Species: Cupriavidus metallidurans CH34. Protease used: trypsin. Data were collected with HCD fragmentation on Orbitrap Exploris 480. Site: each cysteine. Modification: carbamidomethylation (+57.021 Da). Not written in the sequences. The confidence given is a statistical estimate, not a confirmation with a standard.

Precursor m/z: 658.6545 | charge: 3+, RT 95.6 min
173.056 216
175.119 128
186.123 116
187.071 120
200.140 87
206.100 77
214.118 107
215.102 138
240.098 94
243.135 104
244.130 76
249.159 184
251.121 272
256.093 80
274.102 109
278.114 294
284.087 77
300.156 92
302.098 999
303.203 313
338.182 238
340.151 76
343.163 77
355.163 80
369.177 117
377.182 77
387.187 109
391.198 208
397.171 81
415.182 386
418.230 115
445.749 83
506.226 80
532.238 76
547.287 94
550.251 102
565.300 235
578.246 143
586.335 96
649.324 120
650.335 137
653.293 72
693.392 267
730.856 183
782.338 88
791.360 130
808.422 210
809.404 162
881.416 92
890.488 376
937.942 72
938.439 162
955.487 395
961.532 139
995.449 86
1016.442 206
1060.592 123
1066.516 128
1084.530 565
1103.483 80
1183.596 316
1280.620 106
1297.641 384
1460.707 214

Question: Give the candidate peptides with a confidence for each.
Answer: VN(+0.98)GELYNVEFDKFDGVK [98%]

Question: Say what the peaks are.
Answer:
| m/z | ion |
|---|---|
| 303.203 | y3 |
| 418.230 | y4 |
| 565.300 | y5 |
| 693.392 | y6 |
| 808.422 | y7 |
| 955.487 | y8 |
| 1084.530 | y9 |
| 1183.596 | y10 |
| 1297.641 | y11 |
| 649.324 | y11^2 |
| 1460.707 | y12 |
| 730.856 | y12^2 |
| 937.942 | y16^2 |
| 215.102 | b2 |
| 791.360 | b7 |
| 547.287 | y5-H2O |
| 1066.516 | y9-H2O |
| 1280.620 | y11-NH3 |
| 244.130 | a3 |
| 284.087 | int(N(+0.98)GE-H2O) |
| 300.156 | int(GEL) |
| 302.098 | int(N(+0.98)GE) |
| 343.163 | int(NVE) |
| 377.182 | int(YNV) |
| 391.198 | int(LYN) |
| 415.182 | int(N(+0.98)GEL) |
| 506.226 | int(YNVE) |

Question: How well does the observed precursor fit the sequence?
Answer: The computed m/z is 658.6546; the error is therefore -0.1 ppm.

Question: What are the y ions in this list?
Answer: y3, y4, y5, y6, y7, y8, y9, y10, y11, y12 and y16.